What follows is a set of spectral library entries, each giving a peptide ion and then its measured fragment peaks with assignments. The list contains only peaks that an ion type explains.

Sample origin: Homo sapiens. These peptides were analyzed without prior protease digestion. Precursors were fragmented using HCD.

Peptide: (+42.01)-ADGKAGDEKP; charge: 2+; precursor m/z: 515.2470
916.44 10.9 [y9]
914.42 100.0 [b9]
786.33 44.9 [b8]
768.32 15.9 [b8-H2O]
657.28 67.5 [b7]
616.29 24.5 [y6]
545.26 9.0 [y5]
542.26 9.1 [b6]
506.24 58.6 [p-H2O 2+]
485.24 18.6 [b5]
458.72 15.8 [y9 2+]
457.71 12.8 [b9 2+]
448.71 10.0 [b9-H2O 2+]
414.20 7.2 [b4]
401.21 46.6 [y8 2+]
396.19 10.7 [b4-H2O]
373.21 47.9 [y3]
373.14 9.0 [int(AGDE)]
355.20 9.9 [y3-H2O]
301.15 5.8 [int(DGK)]
286.10 8.5 [b3]
244.17 15.2 [y2]
229.08 16.3 [b2]
Est. probability: 99%

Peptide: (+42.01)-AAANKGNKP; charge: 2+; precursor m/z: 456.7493
797.43 100.0 [b8]
782.42 4.3 [y8-NH3]
780.40 13.6 [b8-NH3]
728.41 17.7 [y7]
669.33 37.8 [b7]
657.37 24.5 [y6]
640.34 5.1 [y6-NH3]
555.29 10.3 [b6]
448.24 61.0 [p-NH3 2+]
428.26 10.2 [int(KGNK)]
415.23 14.6 [y4]
400.22 49.1 [y8 2+]
398.21 6.6 [y4-NH3]
390.70 20.7 [b8-NH3 2+]
390.21 23.6 [b8-H2O 2+]
385.22 4.3 [int(AANK)]
370.17 8.1 [b4]
364.71 19.7 [y7 2+]
329.19 5.7 [y6 2+]
300.17 5.8 [int(NKG)]
257.13 9.0 [int(AAN)]
256.13 37.1 [b3]
244.17 12.1 [y2]
243.15 7.3 [int(NK)]
228.13 11.6 [a3]
186.09 9.8 [int(AN)]
185.09 70.7 [b2]
157.10 7.5 [a2]
143.08 7.9 [int(AA)]
Est. probability: 99%

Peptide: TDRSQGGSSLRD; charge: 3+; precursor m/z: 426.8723
702.32 14.3 [b7]
691.34 56.4 [y7]
673.33 10.0 [y7-H2O]
645.30 10.5 [b6]
634.32 31.5 [y6]
589.28 69.8 [y11 2+]
588.27 21.8 [b5]
580.77 18.3 [y11-NH3 2+]
580.28 21.5 [y11-H2O 2+]
577.30 54.8 [y5]
531.77 35.6 [y10 2+]
523.26 11.4 [y10-H2O 2+ isotope]
522.76 10.8 [y10-H2O 2+]
490.26 80.2 [y4]
460.22 10.6 [b4]
421.20 100.0 [p-NH3 3+]
420.87 67.4 [p-H2O 3+]
403.23 43.7 [y3]
395.18 15.1 [b8 2+]
337.17 21.2 [y7-H2O 2+]
314.64 16.3 [b6-NH3 2+]
314.15 12.7 [b6-H2O 2+]
294.64 14.3 [b5 2+]
290.15 16.6 [y2]
289.15 17.6 [y5 2+]
286.13 10.6 [b5-NH3 2+]
285.64 12.3 [b5-H2O 2+]
280.15 12.6 [y5-H2O 2+]
245.63 17.6 [y4 2+]
217.08 15.5 [b2]
Est. probability: 99%

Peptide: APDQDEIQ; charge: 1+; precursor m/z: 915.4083
898.38 7.6 [p-NH3]
844.37 7.3 [y7]
769.34 100.0 [b7]
752.32 8.5 [b7-NH3]
751.32 14.9 [b7-H2O]
741.34 33.8 [a7]
698.30 13.6 [int(PDQDEI)]
656.25 60.4 [b6]
638.24 14.4 [b6-H2O]
632.29 8.9 [y5]
628.25 7.5 [a6]
585.21 10.1 [int(PDQDE)]
527.21 39.8 [b5]
509.20 4.6 [b5-H2O]
488.16 6.0 [int(DQDE)]
486.22 9.3 [y4-H2O]
456.17 19.7 [int(PDQD)]
412.18 17.3 [b4]
341.15 20.3 [int(PDQ)]
260.16 3.9 [y2]
169.10 5.6 [b2]
147.08 8.1 [y1]
Est. probability: 99%

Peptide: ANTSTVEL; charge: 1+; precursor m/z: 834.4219
816.41 72.8 [p-H2O]
703.33 22.4 [b7]
686.30 37.0 [b7-NH3]
685.31 36.0 [b7-H2O]
649.34 10.3 [y6]
574.28 47.6 [b6]
557.26 50.2 [b6-NH3]
556.27 100.0 [b6-H2O]
548.29 10.0 [y5]
546.29 9.3 [a6]
475.21 23.4 [b5]
461.26 13.2 [y4]
458.19 7.6 [b5-NH3]
457.20 66.2 [b5-H2O]
417.20 10.8 [int(STVE)]
389.20 11.6 [int(TSTV)]
374.17 11.8 [b4]
360.21 8.3 [y3]
356.16 29.1 [b4-H2O]
330.17 13.9 [int(TVE)]
287.13 30.6 [b3]
261.14 19.8 [y2]
243.13 12.5 [y2-H2O]
186.09 8.8 [b2]
Est. probability: 99%

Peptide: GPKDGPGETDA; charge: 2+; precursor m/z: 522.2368
954.42 9.5 [b10]
889.39 9.8 [y9]
839.39 52.5 [b9]
821.38 10.7 [b9-H2O]
761.30 8.0 [y8]
738.34 85.5 [b8]
720.33 9.1 [b8-H2O]
646.27 8.6 [y7]
609.30 14.8 [b7]
589.25 12.7 [y6]
571.24 4.9 [y6-H2O]
552.28 4.9 [b6]
513.23 57.4 [p-H2O 2+]
500.20 7.3 [int(PGETD)]
493.73 12.3 [y10 2+]
492.20 4.8 [y5]
477.71 100.0 [b10 2+]
468.71 33.2 [b10-H2O 2+]
456.22 9.4 [b5 isotope]
455.23 17.3 [b5]
435.17 5.5 [y4]
420.20 29.8 [b9 2+]
417.16 3.3 [y4-H2O]
411.19 21.0 [b9-H2O 2+]
398.20 19.1 [b4]
369.67 33.1 [b8 2+]
360.67 3.9 [b8-H2O 2+]
306.13 48.9 [y3]
288.12 9.1 [y3-H2O]
283.18 17.4 [b3]
265.17 5.0 [b3-H2O]
226.16 7.6 [int(PK)]
217.08 53.7 [int(TD)]
205.08 86.9 [y2]
189.09 6.1 [int(TD-CO)]
187.07 14.9 [y2-H2O]
155.08 20.6 [b2]
127.09 19.2 [a2]
Est. probability: 99%